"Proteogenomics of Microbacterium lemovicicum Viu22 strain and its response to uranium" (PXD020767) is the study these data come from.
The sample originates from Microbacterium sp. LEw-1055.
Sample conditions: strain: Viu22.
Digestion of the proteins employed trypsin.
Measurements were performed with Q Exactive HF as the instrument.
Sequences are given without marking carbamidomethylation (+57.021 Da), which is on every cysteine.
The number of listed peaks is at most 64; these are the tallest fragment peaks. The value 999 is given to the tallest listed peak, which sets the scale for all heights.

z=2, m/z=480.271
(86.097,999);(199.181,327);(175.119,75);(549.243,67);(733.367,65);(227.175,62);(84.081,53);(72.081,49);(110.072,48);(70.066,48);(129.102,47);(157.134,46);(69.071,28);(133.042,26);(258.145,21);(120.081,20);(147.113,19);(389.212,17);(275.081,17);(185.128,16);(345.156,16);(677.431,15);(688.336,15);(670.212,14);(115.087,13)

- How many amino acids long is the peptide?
  It has 8 residues.

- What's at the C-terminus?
  Residue: lysine (K).

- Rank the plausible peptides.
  {"IIALCNQK": 0.99}

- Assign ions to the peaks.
  84.081 is Imm-K-NH3 | 86.097 is Imm-L/I | 129.102 is y1-H2O | 133.042 is Imm-C(cam) | 147.113 is y1 | 157.134 is IA-CO internal | 185.128 is IA internal | 199.181 is a2 | 227.175 is b2 | 258.145 is y2-NH3 | 275.081 is CN internal | 345.156 is ALC internal | 389.212 is y3 | 549.243 is y4 | 733.367 is y6

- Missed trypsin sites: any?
  No.

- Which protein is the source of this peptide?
  Chromosome partitioning ATPase (MTE01_06570, A0A4Y3QHT2, Microbacterium testaceum), residues 48 to 55 (other genes whose proteins hold it: 6).

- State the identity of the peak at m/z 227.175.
  mz=227.175; ion=b2; description=the first 2 residues (II), charge 1+